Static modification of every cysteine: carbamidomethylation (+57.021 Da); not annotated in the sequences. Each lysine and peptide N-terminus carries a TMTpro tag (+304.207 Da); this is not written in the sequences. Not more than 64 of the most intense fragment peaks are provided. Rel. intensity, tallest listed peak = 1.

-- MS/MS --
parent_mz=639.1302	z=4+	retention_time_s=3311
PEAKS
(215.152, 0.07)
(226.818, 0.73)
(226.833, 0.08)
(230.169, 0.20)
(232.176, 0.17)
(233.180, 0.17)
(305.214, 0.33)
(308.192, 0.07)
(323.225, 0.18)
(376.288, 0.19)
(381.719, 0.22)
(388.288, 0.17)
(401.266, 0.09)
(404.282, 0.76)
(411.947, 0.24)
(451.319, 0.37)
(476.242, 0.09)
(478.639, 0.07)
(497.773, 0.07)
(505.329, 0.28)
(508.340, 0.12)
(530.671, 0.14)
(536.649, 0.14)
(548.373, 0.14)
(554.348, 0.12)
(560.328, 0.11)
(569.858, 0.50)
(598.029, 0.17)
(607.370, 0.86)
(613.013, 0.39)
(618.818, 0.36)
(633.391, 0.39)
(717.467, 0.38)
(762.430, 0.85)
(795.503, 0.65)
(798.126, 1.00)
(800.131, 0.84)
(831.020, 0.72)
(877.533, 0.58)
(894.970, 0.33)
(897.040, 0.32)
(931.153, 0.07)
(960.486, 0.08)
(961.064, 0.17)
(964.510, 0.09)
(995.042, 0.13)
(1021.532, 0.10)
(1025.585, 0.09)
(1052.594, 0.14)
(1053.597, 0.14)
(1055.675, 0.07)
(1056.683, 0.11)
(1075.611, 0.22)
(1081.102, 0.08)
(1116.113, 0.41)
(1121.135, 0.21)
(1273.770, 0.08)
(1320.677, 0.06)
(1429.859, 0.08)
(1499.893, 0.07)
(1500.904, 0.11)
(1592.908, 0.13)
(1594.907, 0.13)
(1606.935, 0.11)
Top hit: VTQQ(+0.98)MAGVAEKPRPK 98%
PTMs: deamidation on Q4
Formula: C94[13C]21H196N24[15N]6O31S
Calculated mass: 2552.4930 Da
Error: -0.5 ppm
Bonds covered: 12 of 14
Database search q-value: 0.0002
Protein: Transcription termination/antitermination protein NusG (nusG, Q6MJ02)
Residues: 107-121
Species: Bdellovibrio bacteriovorus
Precursor neutral mass: 2552.492 Da
Stretches of unproven order: A9-E10, P12-R13
Fragment assignments: 305.214 [tag ion]; 376.288 [a1]; 401.266 [y4^2+]; 404.282 [b1]; 411.947 [y5^3+]; 451.319 [y1]; 478.639 [y7^3+]; 505.329 [b2]; 530.671 [y9^3+]; 548.373 [y2]; 554.348 [y10^3+]; 598.029 [y11^3+]; 633.391 [b3]; 762.430 [b4]; 795.503 [y9^2+]; 831.020 [y10^2+]; 961.064 [y12^2+]; 964.510 [b6]; 1021.532 [b7]; 1075.611 [y14^2+]; 1320.677 [b10]

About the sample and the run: enzyme=trypsin. Note that the instrument was Orbitrap Fusion Lumos.